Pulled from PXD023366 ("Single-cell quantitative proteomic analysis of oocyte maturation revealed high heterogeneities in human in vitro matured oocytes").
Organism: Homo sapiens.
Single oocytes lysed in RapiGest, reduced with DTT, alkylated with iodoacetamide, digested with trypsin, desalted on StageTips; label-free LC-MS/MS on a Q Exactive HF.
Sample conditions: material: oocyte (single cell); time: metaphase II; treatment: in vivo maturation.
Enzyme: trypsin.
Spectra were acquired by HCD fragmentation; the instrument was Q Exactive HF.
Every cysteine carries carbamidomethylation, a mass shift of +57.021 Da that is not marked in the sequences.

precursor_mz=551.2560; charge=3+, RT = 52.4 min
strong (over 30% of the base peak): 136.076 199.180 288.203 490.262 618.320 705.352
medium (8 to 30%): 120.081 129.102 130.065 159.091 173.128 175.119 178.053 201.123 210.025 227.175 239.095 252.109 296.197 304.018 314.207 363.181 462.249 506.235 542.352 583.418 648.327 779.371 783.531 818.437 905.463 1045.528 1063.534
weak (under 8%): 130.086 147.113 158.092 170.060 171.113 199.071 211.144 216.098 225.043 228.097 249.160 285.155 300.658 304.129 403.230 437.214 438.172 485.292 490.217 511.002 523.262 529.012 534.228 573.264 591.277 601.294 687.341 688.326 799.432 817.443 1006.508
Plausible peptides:
1. NGLSESEGVMWVGMR, high
Chemical formula: C69H110N20O23S2
Calculated monoisotopic mass: 1650.7494 Da
Error: -2.0 ppm
Matched intensity: 12%
Protein's organism: Homo sapiens
Measured neutral mass: 1650.746 Da
Peak annotations: {"y1-NH3": 158.092, "imm(W)": 159.091, "y1": 175.119, "b3": 285.155, "y3": 363.181, "y4": 462.249, "y5": 648.327, "y6": 779.371}